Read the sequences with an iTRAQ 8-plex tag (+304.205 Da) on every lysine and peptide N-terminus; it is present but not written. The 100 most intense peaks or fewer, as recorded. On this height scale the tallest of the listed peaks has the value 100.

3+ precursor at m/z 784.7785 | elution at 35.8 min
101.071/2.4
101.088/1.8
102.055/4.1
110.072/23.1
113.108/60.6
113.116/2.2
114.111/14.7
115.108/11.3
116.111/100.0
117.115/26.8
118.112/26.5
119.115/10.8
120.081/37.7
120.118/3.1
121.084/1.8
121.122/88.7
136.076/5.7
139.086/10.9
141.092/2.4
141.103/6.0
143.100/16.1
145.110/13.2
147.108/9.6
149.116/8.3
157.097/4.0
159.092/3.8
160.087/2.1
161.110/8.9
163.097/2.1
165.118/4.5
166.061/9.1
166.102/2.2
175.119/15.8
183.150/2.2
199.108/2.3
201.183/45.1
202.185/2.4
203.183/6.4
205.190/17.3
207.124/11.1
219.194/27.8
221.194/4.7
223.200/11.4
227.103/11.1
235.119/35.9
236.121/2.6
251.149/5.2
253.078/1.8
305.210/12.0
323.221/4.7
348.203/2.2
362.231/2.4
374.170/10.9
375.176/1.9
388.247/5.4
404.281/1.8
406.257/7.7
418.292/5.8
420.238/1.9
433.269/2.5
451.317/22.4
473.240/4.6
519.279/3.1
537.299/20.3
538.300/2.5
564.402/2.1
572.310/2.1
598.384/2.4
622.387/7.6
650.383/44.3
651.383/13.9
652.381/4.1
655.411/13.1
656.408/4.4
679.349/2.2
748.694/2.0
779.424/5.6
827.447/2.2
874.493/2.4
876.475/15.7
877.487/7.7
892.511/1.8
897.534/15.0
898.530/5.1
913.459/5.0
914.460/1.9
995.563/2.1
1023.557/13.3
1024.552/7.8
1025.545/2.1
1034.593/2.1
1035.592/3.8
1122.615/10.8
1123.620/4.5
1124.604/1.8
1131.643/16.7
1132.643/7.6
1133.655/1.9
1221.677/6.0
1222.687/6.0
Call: TMIPEFVVPHLEGFK
Estimated confidence: 99%
Lower-ranked matches: none close
Modifications: only the fixed ones
Error: -1.5 ppm
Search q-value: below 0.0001
From protein: Mitochondrial ribosomal protein L41 (A0A3Q1HDC9)
Position in protein: 53-67
Protein's organism: Acanthochromis polyacanthus
Peak annotations: immonium E = 102.055, immonium H = 110.072, reporter ion = 113.108, reporter ion = 113.116, reporter ion = 114.111, reporter ion = 115.108, reporter ion = 116.111, reporter ion = 117.115, reporter ion = 118.112, reporter ion = 119.115, reporter ion = 120.118, reporter ion = 121.122, tag ion = 305.210, PHL internal = 348.203, PEF internal = 374.170, PEF internal isotope = 375.176, b1 = 406.257, y1 = 451.317, PEFV internal = 473.240, b2 = 537.299, b2 isotope = 538.300, PEFVV internal = 572.310, y2 = 598.384, a3 = 622.387, b3 = 650.383, b3 isotope = 651.383, b3 2nd isotope = 652.381, y3 = 655.411, y3 isotope = 656.408, b5 = 876.475, y5 = 897.534, y5 isotope = 898.530, b6 = 1023.557, b6 isotope = 1024.552, y6 = 1034.593, b7 = 1122.615, b7 isotope = 1123.620, y7 = 1131.643, y7 isotope = 1132.643, y7 2nd isotope = 1133.655, b8 = 1221.677, b8 isotope = 1222.687

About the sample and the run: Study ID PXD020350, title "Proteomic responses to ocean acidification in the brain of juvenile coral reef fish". The sample originates from Acanthochromis polyacanthus. Sample conditions: material: whole brain; time: juvenile, 5 weeks old; extract: protein, tryptic peptides, SCX fractionated; mixed channels: control and elevated CO2 (short-term, long-term, inter-generational) for sensitive and tolerant parental phenotypes. Proteolytic enzyme: trypsin. What were the spectra measured on? Q Exactive HF.